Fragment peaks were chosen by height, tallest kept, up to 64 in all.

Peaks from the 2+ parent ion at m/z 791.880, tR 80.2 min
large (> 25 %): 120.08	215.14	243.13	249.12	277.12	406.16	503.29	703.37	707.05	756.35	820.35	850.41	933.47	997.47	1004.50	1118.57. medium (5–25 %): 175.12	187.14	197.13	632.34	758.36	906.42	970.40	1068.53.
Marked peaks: 997.47 y8 | 933.47 y8-CH4SO | 850.41 y7 | 120.08 imm. F | 503.29 y4 | 703.37 y6 | 215.14 b2 | 243.13 internal-EL | 1068.53 y9 | 632.34 y5 | 187.14 a2 | 175.12 y1 | 197.13 b2-H2O
What it could be:
1) ITGENAFM(ox)AELQSR [very strong]
Modified residues: oxidation on M8 | Theoretical neutral mass: 1581.7457 Da | Intensity explained: 53% | Backbone bonds with an ion: 8 of 13 | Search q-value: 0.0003 | Protein: BSD domain-containing protein (CHLRE_06g284000v5, A0A2K3DPU2) | Protein's organism: Chlamydomonas reinhardtii

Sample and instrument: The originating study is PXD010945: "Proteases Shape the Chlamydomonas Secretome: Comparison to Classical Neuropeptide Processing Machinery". Organism of origin: Chlamydomonas reinhardtii. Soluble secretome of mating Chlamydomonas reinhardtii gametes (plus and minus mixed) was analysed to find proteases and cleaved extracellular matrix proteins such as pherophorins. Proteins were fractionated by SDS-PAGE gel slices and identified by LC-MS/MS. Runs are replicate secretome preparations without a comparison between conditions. Conditions of this sample: material: soluble secretome of mating gametes; extract: SDS-PAGE gel slice, tryptic digest. Protein digestion was performed with trypsin. Acquisition instrument: Orbitrap Fusion.